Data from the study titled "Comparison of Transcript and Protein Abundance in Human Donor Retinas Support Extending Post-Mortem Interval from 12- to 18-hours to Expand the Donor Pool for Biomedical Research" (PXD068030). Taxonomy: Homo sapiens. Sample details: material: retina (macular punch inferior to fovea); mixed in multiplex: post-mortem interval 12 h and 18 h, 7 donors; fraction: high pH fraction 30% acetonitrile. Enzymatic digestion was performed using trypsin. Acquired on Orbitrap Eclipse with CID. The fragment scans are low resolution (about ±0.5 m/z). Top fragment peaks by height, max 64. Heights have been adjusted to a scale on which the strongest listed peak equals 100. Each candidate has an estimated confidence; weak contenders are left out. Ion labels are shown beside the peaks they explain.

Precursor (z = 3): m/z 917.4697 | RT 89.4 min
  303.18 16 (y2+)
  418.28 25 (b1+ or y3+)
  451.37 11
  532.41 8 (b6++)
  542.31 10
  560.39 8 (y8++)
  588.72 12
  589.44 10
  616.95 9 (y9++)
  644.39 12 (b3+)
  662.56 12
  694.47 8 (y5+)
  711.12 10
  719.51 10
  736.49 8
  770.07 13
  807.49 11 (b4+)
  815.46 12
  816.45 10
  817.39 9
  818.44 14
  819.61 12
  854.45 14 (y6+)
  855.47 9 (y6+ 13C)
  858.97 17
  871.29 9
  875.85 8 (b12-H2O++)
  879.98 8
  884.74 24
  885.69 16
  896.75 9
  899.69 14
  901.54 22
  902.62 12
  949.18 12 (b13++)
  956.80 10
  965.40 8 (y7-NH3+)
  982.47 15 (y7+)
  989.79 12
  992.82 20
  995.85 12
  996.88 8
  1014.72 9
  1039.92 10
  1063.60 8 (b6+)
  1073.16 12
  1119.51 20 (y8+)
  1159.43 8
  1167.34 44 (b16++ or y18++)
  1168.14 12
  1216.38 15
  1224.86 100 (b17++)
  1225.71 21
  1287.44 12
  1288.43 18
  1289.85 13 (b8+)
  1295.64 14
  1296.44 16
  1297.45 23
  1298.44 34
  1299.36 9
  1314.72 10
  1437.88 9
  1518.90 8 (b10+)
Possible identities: {"[TMTpro]-IPEYQQLLNDIHQC[Carbamidomethyl]YLDQR": "99%"}
Elemental formula: C115[13C]7H189N31[15N]2O37S
Monoisotopic mass: 2749.3818 Da
Backbone bonds with an ion: 10 of 18
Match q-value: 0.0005
Protein match: Conserved oligomeric Golgi complex subunit 3 (COG3, Q96JB2)
Protein positions: 321-339
Residues the ladder does not order: I1-E3, N9-D10, Y15-D17, Q18-R19